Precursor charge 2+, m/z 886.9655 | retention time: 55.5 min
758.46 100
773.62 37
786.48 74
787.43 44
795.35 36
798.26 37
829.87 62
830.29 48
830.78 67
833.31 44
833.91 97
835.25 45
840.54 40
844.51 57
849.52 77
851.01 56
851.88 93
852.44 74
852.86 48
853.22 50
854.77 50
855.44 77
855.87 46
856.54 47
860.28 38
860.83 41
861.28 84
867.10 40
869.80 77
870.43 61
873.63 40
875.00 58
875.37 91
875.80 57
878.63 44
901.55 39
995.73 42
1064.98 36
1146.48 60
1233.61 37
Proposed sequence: DNTIAIMLDTKGPEVR
Conf.: tentative
Fragment ions:
786.48: y7
787.43: y7 isotope
901.55: y8

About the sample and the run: Organism: Arabidopsis thaliana. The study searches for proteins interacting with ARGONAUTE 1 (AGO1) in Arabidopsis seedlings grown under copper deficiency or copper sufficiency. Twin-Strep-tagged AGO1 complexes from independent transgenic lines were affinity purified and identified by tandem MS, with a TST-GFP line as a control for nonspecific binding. Experimental condition: strain: Col-0; material: seedlings; time: 12 days growth; extract: Strep-Tactin affinity purification of TST-AGO1 complexes. The protease here was trypsin. The spectra come from Orbitrap Fusion, and fragmentation was by CID. Expect fragment mass errors of up to 0.5 m/z.